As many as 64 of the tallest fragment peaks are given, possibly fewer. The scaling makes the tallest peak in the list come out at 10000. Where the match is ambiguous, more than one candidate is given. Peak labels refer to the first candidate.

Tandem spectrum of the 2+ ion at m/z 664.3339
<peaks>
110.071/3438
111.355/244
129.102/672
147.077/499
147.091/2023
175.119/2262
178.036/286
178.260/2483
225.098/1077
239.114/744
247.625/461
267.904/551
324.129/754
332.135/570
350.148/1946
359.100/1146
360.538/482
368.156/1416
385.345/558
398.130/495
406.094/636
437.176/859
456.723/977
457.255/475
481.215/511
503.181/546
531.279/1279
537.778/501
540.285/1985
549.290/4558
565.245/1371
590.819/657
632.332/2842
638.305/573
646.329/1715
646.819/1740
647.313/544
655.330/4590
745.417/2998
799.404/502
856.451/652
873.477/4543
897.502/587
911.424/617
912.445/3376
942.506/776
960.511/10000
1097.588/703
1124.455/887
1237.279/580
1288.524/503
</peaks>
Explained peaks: 175.12 y1 +R, 531.28 y4 +NLE, 632.33 y5 +T, 745.42 y6 +L, 873.48 y7 +Q, 960.51 y8 +S, 1097.59 y9 +H, 549.29 y9++, 368.16 b3 +ETH, 911.42 b8, 856.45 y7-NH3, 942.51 y8-H2O, 540.29 y9-H2O++, 350.15 b3-H2O, 437.18 b4-H2O, 565.25 b5-H2O, 655.33 precursor-H2O++, 225.10 int. HS, 239.11 int. TH, 110.07 H immonium
Proposed sequence: ETHSQLTNLER
Estimated probability: 99%
Modifications: none
Elemental formula: C54H90N18O21
Monoisotopic mass: 1326.6528 Da
Mass error: +0.3 ppm
Explained intensity: 65%
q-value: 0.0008
Organism: Homo sapiens
Neutral mass: 1326.653 Da

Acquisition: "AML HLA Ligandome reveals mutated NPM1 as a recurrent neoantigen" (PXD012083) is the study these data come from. The sample was taken from Homo sapiens. The study profiles HLA class I and class II (HLA-DR) ligandomes of primary acute myeloid leukemia tumor samples and two AML cell lines to look for endogenous neoantigens from recurrent shared mutations such as NPM1. Thirteen patient PBMC samples were each measured three times with complementary acquisition methods on an Orbitrap Elite, and the cell lines were measured on a Fusion Lumos. Sample details: clinical group: acute myeloid leukemia; extract: HLA-bound peptides (immunoprecipitation). The experiment did not involve protease digestion of the sample. The method of fragmentation was HCD.